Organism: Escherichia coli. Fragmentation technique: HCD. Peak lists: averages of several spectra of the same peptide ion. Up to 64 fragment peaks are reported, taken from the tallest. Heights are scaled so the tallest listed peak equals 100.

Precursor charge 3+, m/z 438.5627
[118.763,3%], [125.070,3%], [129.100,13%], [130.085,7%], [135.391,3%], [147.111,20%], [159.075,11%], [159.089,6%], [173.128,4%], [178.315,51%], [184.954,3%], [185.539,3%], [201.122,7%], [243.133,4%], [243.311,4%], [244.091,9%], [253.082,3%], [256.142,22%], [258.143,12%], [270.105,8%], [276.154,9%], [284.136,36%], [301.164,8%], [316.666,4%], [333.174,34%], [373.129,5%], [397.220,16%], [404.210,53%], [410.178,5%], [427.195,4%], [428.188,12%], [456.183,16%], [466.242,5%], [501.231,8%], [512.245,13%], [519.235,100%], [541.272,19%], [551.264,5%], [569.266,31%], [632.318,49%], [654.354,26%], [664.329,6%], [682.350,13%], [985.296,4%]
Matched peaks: y1 +K 147.111, y2 +E 276.154, y3 +G 333.174, y4 +A 404.210, y5 +D 519.235, y6 +L 632.318, y6^2 316.666, b2 +PW 284.136, b3 +I 397.220, b4 +D 512.245, b5 +G 569.266, b6 +L 682.350, y1-H2O 129.100, y1-NH3 130.085, y2-H2O 258.143, a2 256.142, a5 541.272, a6 654.354, int(DAG) 244.091, int(DAGE) 373.129, imm(W) 159.089
Peptide matches:
1. PWIDGLLDAGEK	0.99
Modified residues: none; Protein: Fructose-bisphosphate aldolase class 2 (fbaA, P0AB71)